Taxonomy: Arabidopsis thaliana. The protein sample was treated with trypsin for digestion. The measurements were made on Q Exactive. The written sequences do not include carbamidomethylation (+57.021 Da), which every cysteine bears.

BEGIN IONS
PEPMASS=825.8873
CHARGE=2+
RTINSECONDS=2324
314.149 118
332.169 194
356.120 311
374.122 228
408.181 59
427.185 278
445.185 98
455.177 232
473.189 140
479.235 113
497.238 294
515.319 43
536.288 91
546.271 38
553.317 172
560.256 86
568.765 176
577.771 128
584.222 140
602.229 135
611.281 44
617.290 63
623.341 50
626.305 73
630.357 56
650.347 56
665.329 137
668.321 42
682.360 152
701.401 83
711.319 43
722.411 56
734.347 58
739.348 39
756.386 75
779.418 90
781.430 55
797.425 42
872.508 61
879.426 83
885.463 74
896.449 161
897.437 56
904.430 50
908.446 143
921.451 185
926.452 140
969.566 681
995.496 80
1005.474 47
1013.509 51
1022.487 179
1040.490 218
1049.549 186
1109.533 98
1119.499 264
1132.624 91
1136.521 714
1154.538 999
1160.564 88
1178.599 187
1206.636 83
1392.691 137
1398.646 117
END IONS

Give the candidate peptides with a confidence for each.
EEDVEKPVNNPFSF (prob. 99%)

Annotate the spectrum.
- y4, 497.24
- y5, 611.28
- y8, 921.45
- y9, 1049.55
- y10, 1178.60
- y12, 1392.69
- b3, 374.12
- b4, 473.19
- b5, 602.23
- b8, 926.45
- b9, 1040.49
- b10, 1154.54
- b10 2+, 577.77
- b11 2+, 626.31
- b12, 1398.65
- y4-H2O, 479.24
- y8-NH3, 904.43
- y10-H2O, 1160.56
- b4-H2O, 455.18
- b5-H2O, 584.22
- b8-H2O, 908.45
- b9-H2O, 1022.49
- b10-H2O, 1136.52
- b10-H2O 2+, 568.77
- b11-H2O 2+, 617.29
- b13-H2O 2+, 734.35

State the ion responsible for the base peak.
The ion b10 gives the peak at m/z 1154.538; it corresponds to the first 10 residues (EEDVEKPVNN), charge 1+.

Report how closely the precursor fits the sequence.
The theoretical m/z is 825.8859, which gives an error of +1.7 ppm.

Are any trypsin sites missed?
No site was missed.